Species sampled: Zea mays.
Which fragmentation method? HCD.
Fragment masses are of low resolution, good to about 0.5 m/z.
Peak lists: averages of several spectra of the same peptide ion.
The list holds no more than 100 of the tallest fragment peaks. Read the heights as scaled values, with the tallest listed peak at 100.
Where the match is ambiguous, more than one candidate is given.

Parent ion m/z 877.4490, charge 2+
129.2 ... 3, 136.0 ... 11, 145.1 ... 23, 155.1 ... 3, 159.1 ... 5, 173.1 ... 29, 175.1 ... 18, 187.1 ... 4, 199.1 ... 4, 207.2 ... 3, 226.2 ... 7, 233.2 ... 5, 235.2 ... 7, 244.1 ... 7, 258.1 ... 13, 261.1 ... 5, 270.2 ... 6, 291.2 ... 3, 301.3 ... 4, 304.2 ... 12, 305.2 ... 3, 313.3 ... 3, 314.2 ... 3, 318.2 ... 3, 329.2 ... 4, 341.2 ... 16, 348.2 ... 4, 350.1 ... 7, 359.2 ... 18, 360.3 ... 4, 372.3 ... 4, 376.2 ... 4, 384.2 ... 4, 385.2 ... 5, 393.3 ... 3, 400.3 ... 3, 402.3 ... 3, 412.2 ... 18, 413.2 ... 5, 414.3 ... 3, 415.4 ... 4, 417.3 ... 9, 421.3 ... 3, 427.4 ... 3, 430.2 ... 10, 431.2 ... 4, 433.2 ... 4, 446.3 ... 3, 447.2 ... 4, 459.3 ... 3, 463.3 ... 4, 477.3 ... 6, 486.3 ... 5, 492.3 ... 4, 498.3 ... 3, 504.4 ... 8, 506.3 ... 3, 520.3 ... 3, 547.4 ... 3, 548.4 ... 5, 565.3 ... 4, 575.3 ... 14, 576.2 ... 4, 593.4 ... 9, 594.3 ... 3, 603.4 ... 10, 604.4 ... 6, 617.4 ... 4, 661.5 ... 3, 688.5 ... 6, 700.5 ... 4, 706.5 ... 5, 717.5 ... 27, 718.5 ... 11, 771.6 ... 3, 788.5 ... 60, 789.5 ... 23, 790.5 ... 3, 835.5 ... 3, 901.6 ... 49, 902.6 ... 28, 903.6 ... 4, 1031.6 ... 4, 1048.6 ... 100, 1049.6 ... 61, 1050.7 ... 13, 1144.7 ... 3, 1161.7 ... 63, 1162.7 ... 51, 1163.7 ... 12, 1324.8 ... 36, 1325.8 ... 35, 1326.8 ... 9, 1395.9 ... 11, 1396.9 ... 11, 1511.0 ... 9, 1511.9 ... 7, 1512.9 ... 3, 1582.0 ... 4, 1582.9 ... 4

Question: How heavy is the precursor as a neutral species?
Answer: Subtract 1.00728 from the m/z and multiply the result by 2: 1752.883 Da.

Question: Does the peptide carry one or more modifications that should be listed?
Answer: No, none to report.

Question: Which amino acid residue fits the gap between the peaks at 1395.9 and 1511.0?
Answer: Gap: 115.1 | Match: aspartate (D) | Residue mass: 115.0

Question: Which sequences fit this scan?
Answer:
- TAADAYLFLANWLER (99%)

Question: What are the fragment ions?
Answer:
145.1	a2
155.1	b2-H2O
173.1	b2
175.1	y1
226.2	b3-H2O
244.1	b3
304.2	y2
341.2	b4-H2O
359.2	b4
360.3	b4 isotope
400.3	y3-NH3
402.3	a5
412.2	b5-H2O
417.3	y3
430.2	b5
565.3	a6
575.3	b6-H2O
576.2	b6-H2O isotope
593.4	b6
594.3	b6 isotope
603.4	y4
700.5	y5-NH3
706.5	b7
717.5	y5
718.5	y5 isotope
788.5	y6
789.5	y6 isotope
835.5	b8-H2O
901.6	y7
902.6	y7 isotope
1031.6	y8-NH3
1048.6	y8
1049.6	y8 isotope
1144.7	y9-NH3
1161.7	y9
1162.7	y9 isotope
1324.8	y10
1325.8	y10 isotope
1395.9	y11
1396.9	y11 isotope
1511.0	y12
1511.9	y12 isotope
1582.0	y13
1582.9	y13 isotope

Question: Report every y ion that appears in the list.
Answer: y1, y2, y3, y4, y5, y6, y7, y8, y9, y10, y11, y12 and y13.